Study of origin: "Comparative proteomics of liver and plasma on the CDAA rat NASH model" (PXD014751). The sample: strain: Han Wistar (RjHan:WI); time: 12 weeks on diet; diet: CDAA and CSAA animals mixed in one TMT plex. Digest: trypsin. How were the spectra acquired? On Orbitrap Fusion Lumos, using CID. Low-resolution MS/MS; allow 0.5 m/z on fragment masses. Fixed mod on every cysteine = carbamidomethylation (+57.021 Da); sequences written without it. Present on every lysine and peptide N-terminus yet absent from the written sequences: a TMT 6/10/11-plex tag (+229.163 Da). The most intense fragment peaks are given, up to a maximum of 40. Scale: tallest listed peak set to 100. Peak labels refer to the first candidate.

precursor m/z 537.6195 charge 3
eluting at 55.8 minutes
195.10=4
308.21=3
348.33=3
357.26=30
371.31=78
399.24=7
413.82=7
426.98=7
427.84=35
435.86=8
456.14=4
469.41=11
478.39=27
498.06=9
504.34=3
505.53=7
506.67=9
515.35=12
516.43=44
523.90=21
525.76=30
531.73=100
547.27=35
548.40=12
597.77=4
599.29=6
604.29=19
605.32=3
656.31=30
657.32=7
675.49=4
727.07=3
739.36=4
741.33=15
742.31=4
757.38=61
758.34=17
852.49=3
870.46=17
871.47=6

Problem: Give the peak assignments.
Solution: 399.24: y3, 599.29: y5, 656.31: y6, 757.38: y7, 870.46: y8, 435.86: y8++, 504.34: y9++, 547.27: b3, 604.29: b4, 741.33: b5, 371.31: b5++, 478.39: b7++, 506.67: b8++, 675.49: b11++, 739.36: y7-H2O, 852.49: y8-H2O, 523.90: y10-H2O++, 469.41: b7-H2O++, 597.77: b10-H2O++, 427.84: b6++ or y12+++, 498.06: b8-H2O++ or y4, 531.73: parent-H2O+++, 548.40: b3 iso1, 605.32: b4 iso1, 657.32: y6 iso1, 742.31: b5 iso1, 758.34: y7 iso1, 871.47: y8 iso1

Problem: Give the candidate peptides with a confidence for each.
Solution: TTDGHLTGTVHSR
Probability: 0.99

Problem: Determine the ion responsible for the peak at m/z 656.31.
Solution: The peak at m/z 656.31 is the ion y6, which here means the last 6 residues (GTVHSR), charge 1+.

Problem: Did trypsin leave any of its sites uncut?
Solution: There are none.

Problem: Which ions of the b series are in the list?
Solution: b3, b4, b5, b7, b8 and b11.